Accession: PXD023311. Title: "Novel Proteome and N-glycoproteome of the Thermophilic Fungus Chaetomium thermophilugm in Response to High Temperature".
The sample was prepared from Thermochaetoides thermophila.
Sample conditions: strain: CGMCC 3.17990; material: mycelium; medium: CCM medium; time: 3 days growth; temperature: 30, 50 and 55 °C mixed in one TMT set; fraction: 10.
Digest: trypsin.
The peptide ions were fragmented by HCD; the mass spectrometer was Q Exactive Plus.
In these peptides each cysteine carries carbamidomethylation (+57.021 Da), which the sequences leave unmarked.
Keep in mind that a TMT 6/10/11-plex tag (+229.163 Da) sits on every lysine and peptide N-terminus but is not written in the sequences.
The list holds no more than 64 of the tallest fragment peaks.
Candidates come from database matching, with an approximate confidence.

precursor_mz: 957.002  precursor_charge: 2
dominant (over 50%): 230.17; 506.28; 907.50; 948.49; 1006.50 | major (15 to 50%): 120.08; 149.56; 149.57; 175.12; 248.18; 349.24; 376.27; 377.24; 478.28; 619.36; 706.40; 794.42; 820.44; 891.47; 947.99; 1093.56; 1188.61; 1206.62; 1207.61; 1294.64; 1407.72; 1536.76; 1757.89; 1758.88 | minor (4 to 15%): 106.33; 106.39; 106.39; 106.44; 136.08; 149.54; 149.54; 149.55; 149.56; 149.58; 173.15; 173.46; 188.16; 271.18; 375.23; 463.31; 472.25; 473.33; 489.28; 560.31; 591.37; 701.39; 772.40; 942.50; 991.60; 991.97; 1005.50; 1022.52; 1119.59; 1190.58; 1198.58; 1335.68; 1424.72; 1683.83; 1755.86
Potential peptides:
  FELSNADLSFANSLR (confidence 99%)
Calculated mass: 1911.9893 Da
Bonds covered: 13 of 14
Organism: Chaetomium thermophilum
Measured neutral mass: 1911.989 Da
Order taken from the database: S13-L14
Peak assignments:
120.08 → immonium F
175.12 → y(1)
230.17 → intact tag
271.18 → y(2)-NH3
349.24 → a(1)
375.23 → y(3)
377.24 → b(1)
472.25 → y(4)-NH3
478.28 → a(2)
489.28 → y(4)
506.28 → b(2)
560.31 → y(5)
591.37 → a(3)
619.36 → b(3)
706.40 → b(4)
794.42 → y(7)
820.44 → b(5)
891.47 → b(6)
907.50 → y(8)
947.99 → prec-H2O 2+
948.49 → prec-NH3 2+
1005.50 → y(9)-NH3
1006.50 → b(7)
1022.52 → y(9)
1093.56 → y(10)
1119.59 → b(8)
1188.61 → b(9)-H2O
1190.58 → y(11)-NH3
1206.62 → b(9)
1207.61 → y(11)
1294.64 → y(12)
1335.68 → b(10)-H2O
1407.72 → y(13)
1424.72 → b(11)
1536.76 → y(14)